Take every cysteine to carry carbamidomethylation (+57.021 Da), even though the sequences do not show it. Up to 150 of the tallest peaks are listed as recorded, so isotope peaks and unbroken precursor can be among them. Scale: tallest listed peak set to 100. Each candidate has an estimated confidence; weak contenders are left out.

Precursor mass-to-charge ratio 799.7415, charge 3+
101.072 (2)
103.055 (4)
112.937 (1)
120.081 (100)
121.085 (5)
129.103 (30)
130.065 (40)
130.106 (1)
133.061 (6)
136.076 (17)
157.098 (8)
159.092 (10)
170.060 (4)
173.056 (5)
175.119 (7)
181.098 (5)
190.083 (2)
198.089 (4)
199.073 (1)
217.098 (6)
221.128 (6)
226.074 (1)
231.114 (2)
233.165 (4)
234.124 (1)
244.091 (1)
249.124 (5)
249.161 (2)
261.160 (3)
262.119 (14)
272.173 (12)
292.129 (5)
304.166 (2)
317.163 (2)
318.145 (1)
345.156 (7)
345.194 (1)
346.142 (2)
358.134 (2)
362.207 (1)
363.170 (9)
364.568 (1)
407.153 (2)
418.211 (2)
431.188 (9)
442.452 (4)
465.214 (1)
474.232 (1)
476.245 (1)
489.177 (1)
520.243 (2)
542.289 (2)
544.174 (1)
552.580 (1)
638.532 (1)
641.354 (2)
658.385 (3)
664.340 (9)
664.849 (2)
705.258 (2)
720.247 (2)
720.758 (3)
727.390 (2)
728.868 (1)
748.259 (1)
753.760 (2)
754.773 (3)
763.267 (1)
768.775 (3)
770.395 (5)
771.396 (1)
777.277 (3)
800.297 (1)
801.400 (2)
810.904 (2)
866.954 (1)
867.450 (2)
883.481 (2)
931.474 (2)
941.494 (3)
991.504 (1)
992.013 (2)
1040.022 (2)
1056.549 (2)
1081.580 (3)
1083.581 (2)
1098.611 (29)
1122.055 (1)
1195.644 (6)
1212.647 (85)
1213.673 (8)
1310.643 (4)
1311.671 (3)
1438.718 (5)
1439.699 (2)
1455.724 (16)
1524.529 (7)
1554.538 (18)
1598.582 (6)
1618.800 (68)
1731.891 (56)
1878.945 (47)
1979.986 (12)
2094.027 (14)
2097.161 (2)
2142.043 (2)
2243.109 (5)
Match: GVFNTFLYQDNPTLEVMRPR
Estimated confidence: 99%
Other candidates: nothing close
Chemical formula: C108H165N29O31S
Precursor error: +3.3 ppm
Matched intensity: 72%
Bonds covered: 13 of 19
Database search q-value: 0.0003
From protein: Solute-binding protein family 5 domain-containing protein (HMPREF9195_01701, A0AA87NNS8)
Measured neutral mass: 2396.203 Da
Residues whose order the peaks leave open: G1-V2, P12-E15, V16-R18
Labelled peaks:
mz,ion
175.119,y1
272.173,y2
658.385,y5
1098.611,y9
1212.647,y10
664.340,y11++
1455.724,y12
1618.800,y13
1731.891,y14
1878.945,y15
1979.986,y16
2094.027,y17
157.098,b2
304.166,b3
418.211,b4
542.289,y4-NH3
641.354,y5-NH3
770.395,y6-NH3
883.481,y7-NH3
1081.580,y9-NH3
1195.644,y10-NH3
1310.643,y11-NH3
1438.718,y12-NH3
801.400,y13-NH3++
931.474,y15-NH3++
129.103,a2
221.128,int(TF-CO)
231.114,int(VM)
233.165,int(FL-CO)
234.124,int(FN-CO)
244.091,int(QD)
249.124,int(TF)
261.160,int(FL)
262.119,int(FN)
292.129,int(YQ)
358.134,int(QDN)
362.207,int(TFL)
407.153,int(YQD)
520.243,int(LYQD)
101.072,immonium Q
120.081,immonium F
136.076,immonium Y
121.085,immonium F 13C
130.106,a2 13C
771.396,y6-NH3 13C

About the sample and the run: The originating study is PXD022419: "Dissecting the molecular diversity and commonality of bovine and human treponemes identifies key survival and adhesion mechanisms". The protease used was trypsin. What were the spectra measured on? Q Exactive.